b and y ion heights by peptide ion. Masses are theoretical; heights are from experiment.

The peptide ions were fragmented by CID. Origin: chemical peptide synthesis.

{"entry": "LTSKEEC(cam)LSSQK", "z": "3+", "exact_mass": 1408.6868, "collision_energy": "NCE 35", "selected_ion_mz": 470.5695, "mzs": [215.139,215.637,362.203,424.695,426.200,449.235,481.237,554.769,559.309,562.320,598.285,632.298,648.809,848.382], "intensities": [8,1,3,4,1,13,1,3,1,5,100,1,40,1], "annotation": ["b2","b4^2","y3","b7^2","y7^2","y4","b8^2","y9^2","b5","y5","y10^2","b11^2","y11^2","b7"]}

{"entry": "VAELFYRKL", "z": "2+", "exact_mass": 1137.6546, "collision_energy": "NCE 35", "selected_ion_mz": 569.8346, "mzs": [171.113,260.197,300.155,363.719,413.239,416.298,420.261,440.240,484.782,504.287,520.300,560.308,579.361,723.371,726.430,839.514,879.472,968.556,1007.567,1039.594], "intensities": [13,6,31,4,14,17,20,2,57,15,66,39,50,2,100,48,15,24,3,4], "annotation": ["b2","y2","b3","y5^2","b4","y3","y6^2","b7^2","y7^2","b8^2","y8^2","b5","y4","b6","y5","y6","b7","y7","b8","y8"]}

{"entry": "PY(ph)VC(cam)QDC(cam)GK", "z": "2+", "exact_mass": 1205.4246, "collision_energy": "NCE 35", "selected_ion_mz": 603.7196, "mzs": [204.134,304.129,341.090,364.165,433.678,440.158,479.192,555.193,728.247,767.281,843.274,866.349,1003.305,1060.326,1109.379], "intensities": [7,5,88,75,1,34,27,8,17,53,82,100,7,9,20], "annotation": ["y2","y5^2","b2","y3","y7^2","b3","y4","y8^2","b5","y6","b6","y7","b7","b8","y8"]}

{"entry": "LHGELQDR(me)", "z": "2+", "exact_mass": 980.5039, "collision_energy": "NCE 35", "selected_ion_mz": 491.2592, "mzs": [189.135,219.111,251.150,304.162,308.172,432.220,434.717,437.214,545.304,550.298,674.347,678.357,731.368,793.384], "intensities": [8,8,47,1,4,3,45,4,7,3,5,1,100,11], "annotation": ["y1","b4^2","b2","y2","b3","y3","y7^2","b4","y4","b5","y5","b6","y6","b7"]}

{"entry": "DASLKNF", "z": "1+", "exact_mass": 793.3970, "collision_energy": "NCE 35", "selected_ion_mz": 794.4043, "mzs": [274.103,280.129,387.187,408.224,515.282,521.308,608.340,629.325,679.377], "intensities": [17,4,33,38,24,16,25,100,43], "annotation": ["b3","y2","b4","y3","b5","y4","y5","b6","y6"]}

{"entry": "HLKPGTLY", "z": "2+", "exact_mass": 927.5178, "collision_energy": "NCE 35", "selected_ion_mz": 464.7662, "mzs": [182.081,251.150,295.165,317.687,374.229,379.245,453.234,533.319,550.287,634.367,678.382,747.451,791.466], "intensities": [16,79,16,4,82,11,2,9,35,14,100,14,53], "annotation": ["y1","b2","y2","b6^2","b7^2","b3","y4","b5","y5","b6","y6","b7","y7"]}

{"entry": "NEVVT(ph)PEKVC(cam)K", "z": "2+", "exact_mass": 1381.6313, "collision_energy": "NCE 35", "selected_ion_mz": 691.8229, "mzs": [244.093,307.143,332.178,343.161,380.705,406.212,442.230,489.221,520.746,534.307,538.755,570.280,618.770,623.244,634.801,663.349,760.402,849.339,941.416,977.434,1040.485,1076.502,1139.553,1236.533], "intensities": [24,24,1,62,3,30,8,5,5,22,4,56,5,5,22,14,100,8,27,14,36,12,16,14], "annotation": ["b2","y2","y5^2","b3","y6^2","y3","b4","b8^2","y8^2","y4","b9^2","y9^2","b10^2","b5","y10^2","y5","y6","b7","y7","b8","y8","b9","y9","b10"]}